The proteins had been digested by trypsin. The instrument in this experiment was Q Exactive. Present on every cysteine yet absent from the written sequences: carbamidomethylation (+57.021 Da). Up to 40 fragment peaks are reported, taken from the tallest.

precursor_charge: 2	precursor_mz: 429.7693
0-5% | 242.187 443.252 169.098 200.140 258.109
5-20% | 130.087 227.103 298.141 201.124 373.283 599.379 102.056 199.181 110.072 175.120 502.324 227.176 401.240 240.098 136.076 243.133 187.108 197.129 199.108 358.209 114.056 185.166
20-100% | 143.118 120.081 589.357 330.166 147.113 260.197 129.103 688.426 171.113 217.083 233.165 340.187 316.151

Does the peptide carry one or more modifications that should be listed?
No, there is none to report.

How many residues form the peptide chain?
Peptide length = 8 residues.

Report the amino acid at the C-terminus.
Lysine, written K.

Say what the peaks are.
{"y1 +K": 147.113, "y2 +I": 260.197, "y3 +L": 373.283, "y4 +E": 502.324, "y5 +S": 589.357, "y6 +V": 688.426, "b2 +GL": 171.113, "y1-H2O": 129.103, "y1-NH3": 130.087, "a2": 143.118, "a3": 242.187, "internal-VS-H2O": 169.098, "internal-VS": 187.108, "internal-LI-CO": 199.181, "internal-SE": 217.083, "internal-LI": 227.176, "internal-EL": 243.133, "internal-VSE-H2O": 298.141, "internal-VSE": 316.151, "internal-SEL": 330.166, "internal-SELI": 443.252, "imm. E": 102.056}

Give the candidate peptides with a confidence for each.
1) GLVSELIK | almost certain

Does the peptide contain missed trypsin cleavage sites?
There are none.

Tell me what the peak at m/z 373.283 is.
m/z 373.283 represents y3, namely the last 3 residues (LIK), charge 1+.